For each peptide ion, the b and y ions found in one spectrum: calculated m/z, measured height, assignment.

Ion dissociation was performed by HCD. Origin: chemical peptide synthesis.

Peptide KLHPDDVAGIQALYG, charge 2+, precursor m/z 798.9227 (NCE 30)
239.103 → 35 "y2"
242.186 → 3 "b2"
352.187 → 5 "y3"
379.245 → 19 "b3"
423.224 → 1 "y4"
438.732 → 2 "b8²⁺"
467.243 → 13 "b9²⁺"
523.785 → 29 "b10²⁺"
551.282 → 2 "y5"
587.814 → 69 "b11²⁺"
591.325 → 3 "b5"
623.333 → 100 "b12²⁺"
679.875 → 26 "b13²⁺"
706.352 → 5 "b6"
761.407 → 6 "b14²⁺"
805.420 → 7 "b7"
876.457 → 10 "b8"
933.479 → 21 "b9"
1046.563 → 24 "b10"
1174.621 → 8 "b11"
1218.600 → 1 "y12"
1245.659 → 14 "b12"
1358.743 → 6 "b13"

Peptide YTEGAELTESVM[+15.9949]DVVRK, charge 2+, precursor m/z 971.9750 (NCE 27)
303.214 → 12 "y2"
402.282 → 12 "y3"
501.351 → 24 "y4"
522.219 → 14 "b5"
616.378 → 14 "y5"
651.262 → 21 "b6"
711.369 → 15 "y12²⁺"
746.887 → 15 "y13²⁺"
763.413 → 17 "y6"
764.346 → 15 "b7"
775.398 → 49 "y14²⁺"
839.919 → 70 "y15²⁺"
862.482 → 10 "y7"
890.443 → 23 "y16²⁺"
898.922 → 9 "b16²⁺"
949.514 → 42 "y8"
1078.556 → 53 "y9"
1179.604 → 100 "y10"
1292.688 → 46 "y11"
1421.730 → 46 "y12"
1442.599 → 8 "b13"
1549.789 → 16 "y14"
1678.832 → 14 "y15"

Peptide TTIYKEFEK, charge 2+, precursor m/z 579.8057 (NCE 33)
147.113 → 31 "y1"
203.103 → 46 "b2"
276.155 → 9 "y2"
316.187 → 6 "b3"
340.684 → 2 "y5²⁺"
422.216 → 9 "y6²⁺"
423.224 → 26 "y3"
478.758 → 21 "y7²⁺"
529.282 → 20 "y8²⁺"
552.266 → 30 "y4"
680.361 → 43 "y5"
736.388 → 7 "b6"
843.425 → 100 "y6"
883.456 → 4 "b7"
956.509 → 51 "y7"
1012.499 → 4 "b8"
1057.556 → 7 "y8"

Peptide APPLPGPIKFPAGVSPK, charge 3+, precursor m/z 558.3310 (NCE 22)
147.113 → 1 "y1"
169.097 → 15 "b2"
266.150 → 1 "b3"
328.192 → 1 "y7²⁺"
379.234 → 3 "b4"
401.727 → 1 "y8²⁺"
465.774 → 1 "y9²⁺"
558.325 → 100 "y6"
558.334 → 100 "b11²⁺"
647.880 → 17 "y13²⁺"
655.377 → 2 "y7"
704.422 → 1 "y14²⁺"
752.948 → 76 "y15²⁺"
801.474 → 1 "y16²⁺"
802.446 → 2 "y8"